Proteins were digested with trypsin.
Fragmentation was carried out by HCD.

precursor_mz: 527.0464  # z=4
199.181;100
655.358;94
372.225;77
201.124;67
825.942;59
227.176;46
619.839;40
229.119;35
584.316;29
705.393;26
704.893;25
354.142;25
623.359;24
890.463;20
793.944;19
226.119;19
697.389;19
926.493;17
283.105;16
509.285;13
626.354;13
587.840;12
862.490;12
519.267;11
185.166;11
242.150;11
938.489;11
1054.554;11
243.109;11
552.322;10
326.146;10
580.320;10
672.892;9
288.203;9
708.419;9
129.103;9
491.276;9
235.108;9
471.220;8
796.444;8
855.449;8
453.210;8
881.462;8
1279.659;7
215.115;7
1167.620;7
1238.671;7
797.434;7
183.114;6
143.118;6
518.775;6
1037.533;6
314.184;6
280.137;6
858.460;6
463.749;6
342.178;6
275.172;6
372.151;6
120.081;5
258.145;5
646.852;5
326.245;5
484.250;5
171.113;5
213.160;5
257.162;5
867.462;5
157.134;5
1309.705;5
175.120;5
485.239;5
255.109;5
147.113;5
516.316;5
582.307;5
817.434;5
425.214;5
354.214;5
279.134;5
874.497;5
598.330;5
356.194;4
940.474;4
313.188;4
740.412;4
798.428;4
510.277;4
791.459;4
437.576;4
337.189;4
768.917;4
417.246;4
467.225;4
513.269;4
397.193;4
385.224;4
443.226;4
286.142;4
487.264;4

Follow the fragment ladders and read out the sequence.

The precursor ion at m/z 527.0464 carries charge 4+, so its neutral mass is 2104.156 Da.

y ladder, read from the C-terminal end, beginning with water plus a proton (19.018):
y1 147.113: +128.095 = K
y2 275.172: +128.059 = Q
y3 372.225: +97.053 = P
y4 509.285: +137.060 = H
y5 580.320: +71.035 = A
y6 708.419: +128.099 = K
y7 855.449: +147.030 = M(+15.99)
y8 926.493: +71.044 = A
y9 1054.554: +128.061 = Q
y10 1167.620: +113.066 = L/I
y11 1238.671: +71.051 = A
y12 1309.705: +71.034 = A
The whole peptide (MH+) lies 795.46 above the last y ion, matching a gap of unknown composition

b series | from N-terminus | start H+ (1.007):
b2 227.176: +226.169 = a mass that would fit L/I + L/I
b3 326.245: +99.069 = V
b ion 626.354: +300.109 = possibly H + Y, or N + W (order not shown)
b ion 697.389: +71.035 = A

From b 697.389, y 1309.705 and the neutral mass: 99.08 = V

That gives <226.169>V<300.109>AVAALQAM[+15.9949]KAHPQK; these steps do not settle the rest. Mass does not tell L from I, so L stands for either.

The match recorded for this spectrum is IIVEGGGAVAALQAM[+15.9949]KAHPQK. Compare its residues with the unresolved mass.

- II: calculated 226.168, observed 226.169
- EGGG: calculated 300.107, observed 300.109
Whole peptide: calculated 2104.146 Da, measured 2104.156.

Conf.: 99%
Peak assignments:
* 199.181 = a2
* 655.358 = y12(2+)
* 372.225 = y3
* 201.124 = VE-CO internal
* 825.942 = y17(2+)
* 227.176 = b2
* 619.839 = y11(2+)
* 229.119 = VE internal
* 584.316 = y10(2+)
* 705.393 = y13(2+) iso1
* 704.893 = y13(2+)
* 623.359 = y12-CH4SO(2+)
* 890.463 = y18(2+)
* 793.944 = y17-CH4SO(2+)
* 226.119 = PQ internal
* 697.389 = b8
* 926.493 = y8
* 509.285 = y4
* 626.354 = b7
* 587.840 = y11-CH4SO(2+)
* 862.490 = y8-CH4SO
* 519.267 = y9-NH3(2+)
* 185.166 = IV-CO internal
* 242.150 = LQ internal
* 1054.554 = y9
* 243.109 = GGGA internal
* 552.322 = y10-CH4SO(2+)
* 580.320 = y5
* 672.892 = y13-CH4SO(2+)
* 708.419 = y6
* 129.103 = y1-H2O
* 491.276 = y4-H2O
* 855.449 = y7
* 881.462 = y18-H2O(2+)
* 1167.620 = y10
* 1238.671 = y11
* 797.434 = y16(2+)
* 143.118 = AV-CO internal
* 1037.533 = y9-NH3
* 858.460 = b18-H2O(2+)
* 463.749 = y8(2+)
* 275.172 = y2
* 258.145 = y2-NH3
* 646.852 = y12-NH3(2+)
* 326.245 = b3
* 171.113 = AV internal
* 213.160 = IV internal
* 257.162 = y2-H2O
* 1309.705 = y12
* 147.113 = y1
* 817.434 = y17-NH3(2+)
* 354.214 = y3-H2O
* 313.188 = ALQ internal
* 740.412 = y14(2+)
* 791.459 = y7-CH4SO
* 768.917 = y15(2+)
* 286.142 = VEG internal